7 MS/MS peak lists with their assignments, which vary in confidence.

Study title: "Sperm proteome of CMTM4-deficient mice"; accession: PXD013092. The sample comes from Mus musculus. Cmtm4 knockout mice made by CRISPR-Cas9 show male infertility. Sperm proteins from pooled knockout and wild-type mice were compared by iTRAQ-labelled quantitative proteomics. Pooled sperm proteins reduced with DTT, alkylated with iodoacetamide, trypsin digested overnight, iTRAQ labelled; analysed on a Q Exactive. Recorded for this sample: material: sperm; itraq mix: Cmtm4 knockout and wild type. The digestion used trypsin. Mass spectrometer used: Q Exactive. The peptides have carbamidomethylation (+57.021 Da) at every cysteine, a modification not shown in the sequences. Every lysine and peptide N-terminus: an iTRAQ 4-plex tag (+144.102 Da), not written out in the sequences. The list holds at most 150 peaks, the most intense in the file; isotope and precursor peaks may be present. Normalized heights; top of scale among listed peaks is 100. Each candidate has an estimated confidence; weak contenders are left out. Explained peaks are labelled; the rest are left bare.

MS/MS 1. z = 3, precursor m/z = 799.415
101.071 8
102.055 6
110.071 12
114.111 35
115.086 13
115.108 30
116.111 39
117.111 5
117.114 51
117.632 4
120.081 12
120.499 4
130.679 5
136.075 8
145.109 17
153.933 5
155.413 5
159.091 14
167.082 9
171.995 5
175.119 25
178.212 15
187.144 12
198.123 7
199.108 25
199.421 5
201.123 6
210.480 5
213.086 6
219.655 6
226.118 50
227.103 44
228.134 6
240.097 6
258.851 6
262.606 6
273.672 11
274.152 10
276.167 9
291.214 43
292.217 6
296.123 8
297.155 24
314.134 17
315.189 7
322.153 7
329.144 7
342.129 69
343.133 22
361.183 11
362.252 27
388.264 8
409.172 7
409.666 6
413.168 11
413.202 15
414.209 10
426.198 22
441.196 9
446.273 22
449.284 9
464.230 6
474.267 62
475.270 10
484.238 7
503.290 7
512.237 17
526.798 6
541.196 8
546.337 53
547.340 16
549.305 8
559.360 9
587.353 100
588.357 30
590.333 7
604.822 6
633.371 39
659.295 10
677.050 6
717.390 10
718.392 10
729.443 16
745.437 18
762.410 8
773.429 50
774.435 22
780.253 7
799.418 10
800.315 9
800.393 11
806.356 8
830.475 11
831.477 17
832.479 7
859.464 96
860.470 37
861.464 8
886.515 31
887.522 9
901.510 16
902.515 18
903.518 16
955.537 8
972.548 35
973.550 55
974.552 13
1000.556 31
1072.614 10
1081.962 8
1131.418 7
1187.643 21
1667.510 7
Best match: not identified

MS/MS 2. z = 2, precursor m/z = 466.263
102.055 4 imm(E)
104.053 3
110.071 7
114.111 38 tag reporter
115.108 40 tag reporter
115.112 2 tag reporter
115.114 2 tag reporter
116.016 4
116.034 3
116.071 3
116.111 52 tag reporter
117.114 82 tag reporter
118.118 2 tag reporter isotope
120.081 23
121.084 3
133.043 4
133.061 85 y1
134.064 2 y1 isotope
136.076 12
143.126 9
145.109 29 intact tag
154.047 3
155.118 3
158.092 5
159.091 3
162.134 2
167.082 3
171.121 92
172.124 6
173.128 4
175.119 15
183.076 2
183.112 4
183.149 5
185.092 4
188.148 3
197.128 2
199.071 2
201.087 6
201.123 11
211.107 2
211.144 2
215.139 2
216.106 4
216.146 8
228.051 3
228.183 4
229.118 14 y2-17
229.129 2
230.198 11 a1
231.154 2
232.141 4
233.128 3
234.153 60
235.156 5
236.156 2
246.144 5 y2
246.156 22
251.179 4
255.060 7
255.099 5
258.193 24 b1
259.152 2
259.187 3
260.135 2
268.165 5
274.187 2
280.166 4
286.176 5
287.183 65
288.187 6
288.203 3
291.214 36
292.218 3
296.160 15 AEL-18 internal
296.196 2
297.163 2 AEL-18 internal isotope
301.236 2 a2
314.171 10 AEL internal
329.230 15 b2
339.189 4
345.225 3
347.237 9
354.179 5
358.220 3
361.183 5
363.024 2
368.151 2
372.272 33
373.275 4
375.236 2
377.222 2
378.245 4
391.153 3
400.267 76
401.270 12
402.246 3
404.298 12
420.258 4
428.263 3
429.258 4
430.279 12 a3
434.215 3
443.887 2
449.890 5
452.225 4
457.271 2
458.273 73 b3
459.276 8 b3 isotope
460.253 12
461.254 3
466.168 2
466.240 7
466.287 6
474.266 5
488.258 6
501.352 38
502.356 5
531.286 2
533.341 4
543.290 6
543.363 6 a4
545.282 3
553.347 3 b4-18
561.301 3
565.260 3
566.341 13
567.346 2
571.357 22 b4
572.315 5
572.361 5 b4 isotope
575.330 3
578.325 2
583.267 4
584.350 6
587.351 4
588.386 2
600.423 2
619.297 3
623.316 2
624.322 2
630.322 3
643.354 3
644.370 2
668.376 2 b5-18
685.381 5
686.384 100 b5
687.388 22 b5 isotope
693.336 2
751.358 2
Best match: LAELDLN
Chance of being right: 70%

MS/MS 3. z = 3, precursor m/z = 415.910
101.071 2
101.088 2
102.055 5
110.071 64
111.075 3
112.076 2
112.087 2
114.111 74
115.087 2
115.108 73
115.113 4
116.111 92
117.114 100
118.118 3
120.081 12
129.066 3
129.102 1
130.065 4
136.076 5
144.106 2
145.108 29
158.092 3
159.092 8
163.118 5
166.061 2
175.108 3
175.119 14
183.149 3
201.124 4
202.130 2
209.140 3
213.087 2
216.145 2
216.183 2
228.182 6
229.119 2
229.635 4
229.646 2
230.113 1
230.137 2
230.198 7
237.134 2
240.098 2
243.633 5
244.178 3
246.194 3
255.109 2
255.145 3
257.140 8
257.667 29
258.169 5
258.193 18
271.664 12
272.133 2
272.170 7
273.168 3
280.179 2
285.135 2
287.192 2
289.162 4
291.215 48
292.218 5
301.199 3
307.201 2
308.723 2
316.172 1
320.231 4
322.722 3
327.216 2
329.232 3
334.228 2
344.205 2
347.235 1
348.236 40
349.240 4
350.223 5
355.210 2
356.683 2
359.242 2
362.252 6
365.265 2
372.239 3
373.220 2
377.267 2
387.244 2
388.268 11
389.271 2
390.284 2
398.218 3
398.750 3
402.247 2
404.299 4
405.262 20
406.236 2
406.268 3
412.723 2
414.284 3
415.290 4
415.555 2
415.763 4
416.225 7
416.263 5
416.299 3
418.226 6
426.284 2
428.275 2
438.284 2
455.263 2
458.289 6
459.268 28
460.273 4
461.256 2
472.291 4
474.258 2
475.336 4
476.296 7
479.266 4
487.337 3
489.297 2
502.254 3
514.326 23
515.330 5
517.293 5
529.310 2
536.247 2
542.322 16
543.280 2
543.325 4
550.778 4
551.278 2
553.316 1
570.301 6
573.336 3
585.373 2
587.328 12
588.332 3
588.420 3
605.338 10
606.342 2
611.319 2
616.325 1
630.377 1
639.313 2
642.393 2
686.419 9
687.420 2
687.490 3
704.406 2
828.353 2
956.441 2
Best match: unidentified

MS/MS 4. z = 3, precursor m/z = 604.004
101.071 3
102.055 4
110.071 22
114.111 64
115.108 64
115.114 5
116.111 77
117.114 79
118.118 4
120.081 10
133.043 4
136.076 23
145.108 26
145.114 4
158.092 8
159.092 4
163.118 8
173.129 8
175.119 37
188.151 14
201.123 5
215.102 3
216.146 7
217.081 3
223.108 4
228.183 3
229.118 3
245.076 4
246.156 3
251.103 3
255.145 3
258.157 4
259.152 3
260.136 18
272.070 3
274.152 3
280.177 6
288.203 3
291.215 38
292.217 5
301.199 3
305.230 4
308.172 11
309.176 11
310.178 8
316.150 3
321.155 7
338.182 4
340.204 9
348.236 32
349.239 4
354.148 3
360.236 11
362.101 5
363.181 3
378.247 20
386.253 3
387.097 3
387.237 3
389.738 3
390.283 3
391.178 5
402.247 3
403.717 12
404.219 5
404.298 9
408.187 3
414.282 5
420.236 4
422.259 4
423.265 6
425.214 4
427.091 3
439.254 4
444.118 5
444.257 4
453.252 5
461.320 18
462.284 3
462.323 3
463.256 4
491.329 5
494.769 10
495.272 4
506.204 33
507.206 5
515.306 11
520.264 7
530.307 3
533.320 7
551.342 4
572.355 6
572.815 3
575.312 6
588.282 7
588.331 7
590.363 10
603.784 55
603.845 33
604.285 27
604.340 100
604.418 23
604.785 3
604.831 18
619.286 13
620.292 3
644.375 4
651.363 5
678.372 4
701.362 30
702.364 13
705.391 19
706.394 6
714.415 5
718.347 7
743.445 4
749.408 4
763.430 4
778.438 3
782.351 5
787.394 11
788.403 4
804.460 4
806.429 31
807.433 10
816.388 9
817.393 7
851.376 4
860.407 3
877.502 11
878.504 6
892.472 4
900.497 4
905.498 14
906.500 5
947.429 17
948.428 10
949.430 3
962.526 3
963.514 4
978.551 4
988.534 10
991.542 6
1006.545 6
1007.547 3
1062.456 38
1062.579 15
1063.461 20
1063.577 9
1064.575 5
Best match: no peptide assigned

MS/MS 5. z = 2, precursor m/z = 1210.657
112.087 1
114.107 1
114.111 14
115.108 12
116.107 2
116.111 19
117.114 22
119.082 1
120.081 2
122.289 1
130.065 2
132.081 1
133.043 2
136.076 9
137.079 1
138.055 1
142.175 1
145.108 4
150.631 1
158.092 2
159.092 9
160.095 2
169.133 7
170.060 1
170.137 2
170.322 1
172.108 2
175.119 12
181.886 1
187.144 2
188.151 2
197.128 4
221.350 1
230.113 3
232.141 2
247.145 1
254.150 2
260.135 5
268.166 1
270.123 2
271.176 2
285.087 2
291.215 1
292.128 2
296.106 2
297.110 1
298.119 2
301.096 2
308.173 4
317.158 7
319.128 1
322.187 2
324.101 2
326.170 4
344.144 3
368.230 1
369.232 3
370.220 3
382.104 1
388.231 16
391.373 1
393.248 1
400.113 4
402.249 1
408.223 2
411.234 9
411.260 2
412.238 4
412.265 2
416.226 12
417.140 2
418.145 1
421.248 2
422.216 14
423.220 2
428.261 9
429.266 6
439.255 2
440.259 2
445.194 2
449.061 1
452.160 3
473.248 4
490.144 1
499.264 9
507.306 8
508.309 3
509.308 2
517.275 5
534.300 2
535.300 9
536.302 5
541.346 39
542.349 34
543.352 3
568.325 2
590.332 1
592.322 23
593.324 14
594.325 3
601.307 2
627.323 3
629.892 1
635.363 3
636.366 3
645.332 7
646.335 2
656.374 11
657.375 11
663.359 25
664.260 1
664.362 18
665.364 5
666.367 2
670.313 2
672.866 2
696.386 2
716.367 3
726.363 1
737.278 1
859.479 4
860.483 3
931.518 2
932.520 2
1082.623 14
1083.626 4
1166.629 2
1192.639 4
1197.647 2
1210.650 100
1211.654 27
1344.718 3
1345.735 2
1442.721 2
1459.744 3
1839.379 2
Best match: none found

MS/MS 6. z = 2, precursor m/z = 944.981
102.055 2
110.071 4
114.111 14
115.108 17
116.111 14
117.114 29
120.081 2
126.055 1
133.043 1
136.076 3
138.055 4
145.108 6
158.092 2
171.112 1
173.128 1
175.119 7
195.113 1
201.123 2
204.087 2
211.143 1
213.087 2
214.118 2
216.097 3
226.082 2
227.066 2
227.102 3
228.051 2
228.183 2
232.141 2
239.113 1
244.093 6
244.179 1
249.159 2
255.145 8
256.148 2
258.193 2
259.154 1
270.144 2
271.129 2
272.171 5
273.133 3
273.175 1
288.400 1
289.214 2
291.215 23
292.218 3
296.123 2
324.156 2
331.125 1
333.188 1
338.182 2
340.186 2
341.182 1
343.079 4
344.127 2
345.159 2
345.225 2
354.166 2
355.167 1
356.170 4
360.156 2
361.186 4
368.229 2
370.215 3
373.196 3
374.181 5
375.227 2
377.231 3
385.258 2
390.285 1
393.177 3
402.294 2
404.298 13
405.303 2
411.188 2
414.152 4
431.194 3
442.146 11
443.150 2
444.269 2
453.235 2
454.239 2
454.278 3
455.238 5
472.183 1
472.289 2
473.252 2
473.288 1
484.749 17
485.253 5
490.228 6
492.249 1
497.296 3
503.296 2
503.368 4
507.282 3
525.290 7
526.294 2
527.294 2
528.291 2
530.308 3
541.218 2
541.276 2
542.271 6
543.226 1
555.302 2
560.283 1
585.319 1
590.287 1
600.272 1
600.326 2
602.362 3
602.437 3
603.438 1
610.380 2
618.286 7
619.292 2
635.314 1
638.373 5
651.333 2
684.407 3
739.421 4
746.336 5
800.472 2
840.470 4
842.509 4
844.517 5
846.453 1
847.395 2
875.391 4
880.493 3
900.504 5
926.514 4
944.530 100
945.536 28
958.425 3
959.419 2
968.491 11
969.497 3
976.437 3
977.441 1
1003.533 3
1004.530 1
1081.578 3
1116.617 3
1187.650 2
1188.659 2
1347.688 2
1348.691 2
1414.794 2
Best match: unidentified

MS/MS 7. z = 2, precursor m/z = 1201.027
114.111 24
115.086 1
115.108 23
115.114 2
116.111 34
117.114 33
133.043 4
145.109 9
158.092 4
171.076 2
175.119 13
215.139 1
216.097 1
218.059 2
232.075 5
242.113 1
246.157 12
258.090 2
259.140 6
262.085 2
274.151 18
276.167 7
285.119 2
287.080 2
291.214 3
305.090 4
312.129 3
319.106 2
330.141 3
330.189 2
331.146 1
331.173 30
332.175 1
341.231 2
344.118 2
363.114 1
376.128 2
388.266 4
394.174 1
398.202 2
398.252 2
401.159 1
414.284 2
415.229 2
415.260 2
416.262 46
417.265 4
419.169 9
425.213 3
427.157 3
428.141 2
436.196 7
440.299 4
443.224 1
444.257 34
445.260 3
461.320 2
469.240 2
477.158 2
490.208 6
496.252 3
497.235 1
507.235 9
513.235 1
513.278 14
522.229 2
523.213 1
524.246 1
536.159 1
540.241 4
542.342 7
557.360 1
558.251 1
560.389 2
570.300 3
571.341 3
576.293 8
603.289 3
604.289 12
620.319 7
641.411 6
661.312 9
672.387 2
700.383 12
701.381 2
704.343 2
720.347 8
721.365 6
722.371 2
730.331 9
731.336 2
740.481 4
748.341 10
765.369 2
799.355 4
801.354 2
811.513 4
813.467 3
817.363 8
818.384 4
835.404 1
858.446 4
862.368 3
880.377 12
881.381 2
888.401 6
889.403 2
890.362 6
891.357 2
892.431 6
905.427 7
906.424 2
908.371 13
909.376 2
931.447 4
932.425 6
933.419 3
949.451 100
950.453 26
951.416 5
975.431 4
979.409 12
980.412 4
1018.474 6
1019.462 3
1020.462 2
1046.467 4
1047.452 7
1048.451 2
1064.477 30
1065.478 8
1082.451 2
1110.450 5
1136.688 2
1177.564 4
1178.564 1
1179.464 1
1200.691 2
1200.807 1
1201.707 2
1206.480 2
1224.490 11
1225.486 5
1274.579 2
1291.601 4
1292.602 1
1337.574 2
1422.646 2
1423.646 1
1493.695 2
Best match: no peptide assigned